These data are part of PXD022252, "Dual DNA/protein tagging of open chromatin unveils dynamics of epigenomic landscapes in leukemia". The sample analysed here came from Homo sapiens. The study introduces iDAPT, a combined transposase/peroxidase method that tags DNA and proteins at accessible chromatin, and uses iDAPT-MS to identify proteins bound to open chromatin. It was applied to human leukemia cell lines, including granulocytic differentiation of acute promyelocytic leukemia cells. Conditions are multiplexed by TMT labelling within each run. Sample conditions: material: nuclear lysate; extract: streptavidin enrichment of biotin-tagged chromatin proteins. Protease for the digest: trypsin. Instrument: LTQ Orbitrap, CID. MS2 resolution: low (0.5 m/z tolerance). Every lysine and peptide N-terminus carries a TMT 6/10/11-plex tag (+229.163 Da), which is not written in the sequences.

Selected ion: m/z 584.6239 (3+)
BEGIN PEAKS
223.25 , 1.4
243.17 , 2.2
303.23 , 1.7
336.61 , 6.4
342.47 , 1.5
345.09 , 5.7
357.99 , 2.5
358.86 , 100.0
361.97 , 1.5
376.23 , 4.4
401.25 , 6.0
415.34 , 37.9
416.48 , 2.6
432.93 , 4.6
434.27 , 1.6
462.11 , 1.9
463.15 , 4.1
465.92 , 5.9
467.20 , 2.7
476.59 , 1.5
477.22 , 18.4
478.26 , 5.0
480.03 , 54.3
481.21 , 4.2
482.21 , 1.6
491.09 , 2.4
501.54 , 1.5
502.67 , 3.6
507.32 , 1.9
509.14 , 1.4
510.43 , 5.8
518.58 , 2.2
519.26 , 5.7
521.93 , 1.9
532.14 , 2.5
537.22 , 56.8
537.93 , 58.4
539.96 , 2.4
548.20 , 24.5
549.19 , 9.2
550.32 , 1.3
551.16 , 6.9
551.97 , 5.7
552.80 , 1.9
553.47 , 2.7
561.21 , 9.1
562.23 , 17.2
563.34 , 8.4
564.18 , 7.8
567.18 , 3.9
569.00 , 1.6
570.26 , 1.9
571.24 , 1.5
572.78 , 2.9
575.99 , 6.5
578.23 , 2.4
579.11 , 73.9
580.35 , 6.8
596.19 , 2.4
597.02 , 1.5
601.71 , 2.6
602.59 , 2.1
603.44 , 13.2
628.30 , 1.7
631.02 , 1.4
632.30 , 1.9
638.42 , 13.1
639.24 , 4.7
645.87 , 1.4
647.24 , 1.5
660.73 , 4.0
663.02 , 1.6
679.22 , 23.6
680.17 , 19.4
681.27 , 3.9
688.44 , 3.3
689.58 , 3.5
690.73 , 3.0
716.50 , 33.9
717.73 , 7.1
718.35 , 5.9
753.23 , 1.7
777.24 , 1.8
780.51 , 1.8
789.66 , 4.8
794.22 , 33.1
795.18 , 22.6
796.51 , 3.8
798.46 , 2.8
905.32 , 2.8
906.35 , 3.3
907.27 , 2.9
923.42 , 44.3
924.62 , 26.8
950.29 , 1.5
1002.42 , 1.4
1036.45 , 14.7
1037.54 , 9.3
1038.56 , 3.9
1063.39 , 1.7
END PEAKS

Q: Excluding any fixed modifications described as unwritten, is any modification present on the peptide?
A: Nope.

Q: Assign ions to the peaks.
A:
mz,ion
358.86,b4(2+)
376.23,y3
415.34,b5(2+)
477.22,y4
478.26,y4+i
480.03,b6(2+)
537.22,b7(2+)
548.20,y5
549.19,y5+i
561.21,b3-18
562.23,b3-17
563.34,b3-17+i
638.42,b9(2+)
679.22,y6
716.50,b4
794.22,y7
905.32,y8-18
923.42,y8
1036.45,y9
1037.54,y9+i

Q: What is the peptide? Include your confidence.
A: YSVHLEDMATNSR (very strong, 99%)

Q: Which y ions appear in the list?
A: y3, y4, y5, y6, y7, y8 and y9.

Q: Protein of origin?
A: Vezatin (VEZT, Q9HBM0), residues 200 to 212.